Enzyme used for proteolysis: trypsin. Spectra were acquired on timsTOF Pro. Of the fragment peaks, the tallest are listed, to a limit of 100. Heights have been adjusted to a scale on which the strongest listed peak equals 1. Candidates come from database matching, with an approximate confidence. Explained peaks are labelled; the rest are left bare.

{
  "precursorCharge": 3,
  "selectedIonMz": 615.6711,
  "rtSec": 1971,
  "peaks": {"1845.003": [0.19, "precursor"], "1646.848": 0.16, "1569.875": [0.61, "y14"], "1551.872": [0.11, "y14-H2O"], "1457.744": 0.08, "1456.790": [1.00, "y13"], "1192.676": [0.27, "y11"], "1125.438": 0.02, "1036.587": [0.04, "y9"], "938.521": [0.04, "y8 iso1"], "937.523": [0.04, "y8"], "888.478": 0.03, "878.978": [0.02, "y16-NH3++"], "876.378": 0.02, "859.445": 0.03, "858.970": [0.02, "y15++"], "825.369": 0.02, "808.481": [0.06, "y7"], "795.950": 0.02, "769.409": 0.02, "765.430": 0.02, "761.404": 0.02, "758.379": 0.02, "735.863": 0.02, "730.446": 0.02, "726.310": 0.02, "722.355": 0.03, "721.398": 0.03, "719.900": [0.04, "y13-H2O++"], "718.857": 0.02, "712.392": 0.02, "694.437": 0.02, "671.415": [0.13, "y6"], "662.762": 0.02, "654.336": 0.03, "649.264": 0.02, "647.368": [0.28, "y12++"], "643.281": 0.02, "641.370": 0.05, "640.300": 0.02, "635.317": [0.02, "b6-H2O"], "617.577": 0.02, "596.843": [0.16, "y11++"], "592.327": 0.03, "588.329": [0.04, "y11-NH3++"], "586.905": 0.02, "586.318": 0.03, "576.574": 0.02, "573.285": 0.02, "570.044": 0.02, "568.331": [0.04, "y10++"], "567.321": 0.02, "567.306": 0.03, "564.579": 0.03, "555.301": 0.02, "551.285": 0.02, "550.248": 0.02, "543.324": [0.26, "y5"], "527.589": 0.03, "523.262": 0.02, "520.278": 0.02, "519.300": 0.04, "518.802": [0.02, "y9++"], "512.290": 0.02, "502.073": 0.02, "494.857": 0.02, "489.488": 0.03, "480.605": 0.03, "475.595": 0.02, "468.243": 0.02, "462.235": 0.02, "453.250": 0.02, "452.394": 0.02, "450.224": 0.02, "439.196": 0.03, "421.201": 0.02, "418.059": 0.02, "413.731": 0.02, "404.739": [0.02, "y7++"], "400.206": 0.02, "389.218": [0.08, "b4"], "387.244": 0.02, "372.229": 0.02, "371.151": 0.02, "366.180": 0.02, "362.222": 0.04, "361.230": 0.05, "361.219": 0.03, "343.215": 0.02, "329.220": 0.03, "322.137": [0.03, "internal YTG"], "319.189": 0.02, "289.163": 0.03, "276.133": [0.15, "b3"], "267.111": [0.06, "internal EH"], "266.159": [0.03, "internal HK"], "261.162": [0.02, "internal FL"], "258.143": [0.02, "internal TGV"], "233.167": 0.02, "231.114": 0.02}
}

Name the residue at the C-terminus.
Arginine (R)

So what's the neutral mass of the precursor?
Using (m/z − 1.00728) × 3, the mass is 1843.991 Da.

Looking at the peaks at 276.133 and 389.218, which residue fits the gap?
The spacing of 113.085 matches leucine or isoleucine (L/I), whose residue mass is 113.084.

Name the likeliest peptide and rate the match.
AGFLYTGVVEHKPSIAR (0.99)

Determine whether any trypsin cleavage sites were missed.
No missed sites.